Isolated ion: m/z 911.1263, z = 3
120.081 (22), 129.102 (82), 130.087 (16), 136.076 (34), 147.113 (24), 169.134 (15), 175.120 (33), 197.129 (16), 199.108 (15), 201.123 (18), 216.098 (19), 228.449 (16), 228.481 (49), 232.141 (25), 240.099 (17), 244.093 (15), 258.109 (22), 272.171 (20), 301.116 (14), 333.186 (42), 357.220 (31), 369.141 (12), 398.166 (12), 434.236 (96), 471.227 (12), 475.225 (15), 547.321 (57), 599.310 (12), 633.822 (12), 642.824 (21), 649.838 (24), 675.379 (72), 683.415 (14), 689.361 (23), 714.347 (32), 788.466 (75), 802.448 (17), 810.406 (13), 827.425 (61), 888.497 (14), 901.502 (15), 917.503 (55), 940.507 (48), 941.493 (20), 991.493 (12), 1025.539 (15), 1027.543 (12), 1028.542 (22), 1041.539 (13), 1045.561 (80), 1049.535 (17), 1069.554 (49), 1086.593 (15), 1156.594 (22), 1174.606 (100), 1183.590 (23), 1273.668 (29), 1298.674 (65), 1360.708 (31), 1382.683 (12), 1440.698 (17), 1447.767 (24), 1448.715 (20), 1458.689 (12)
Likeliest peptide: KEVNQDILENTSSVEQELQITTGR
Confidence: confident, 99%
Precursor mass error: -3.7 ppm
Share of listed intensity explained: 62%
Neutral mass: 2730.357 Da
Peak labels: 1174.61 is y10, 434.24 is y4, 1045.56 is y9, 788.47 is y7, 675.38 is y6, 827.43 is b7, 547.32 is y5, 917.50 is y8, 1069.55 is b9, 940.51 is b8, 333.19 is y3, 175.12 is y1, 714.35 is b6, 357.22 is b3, 1360.71 is y12, 1273.67 is y11, 232.14 is y2, 1183.59 is b10, 1028.54 is y9-NH3, 258.11 is int(EQ), 1156.59 is y10-H2O, 642.82 is b11²⁺, 216.10 is int(NT), 240.10 is int(EQ-H2O), 1440.70 is b13-H2O, 244.09 is int(QD), 810.41 is b7-NH3, 1027.54 is y9-H2O, 599.31 is b5, 1458.69 is b13, 633.82 is b11-H2O²⁺

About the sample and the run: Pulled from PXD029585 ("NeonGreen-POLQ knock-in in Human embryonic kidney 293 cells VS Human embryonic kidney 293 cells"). Species sampled: Homo sapiens. Conditions of this sample: strain: HEK-293T; material: nuclear extract; extract: mNeonGreen-Trap immunoprecipitation. Digest: trypsin. MS/MS on Orbitrap Exploris 480, fragmentation by HCD.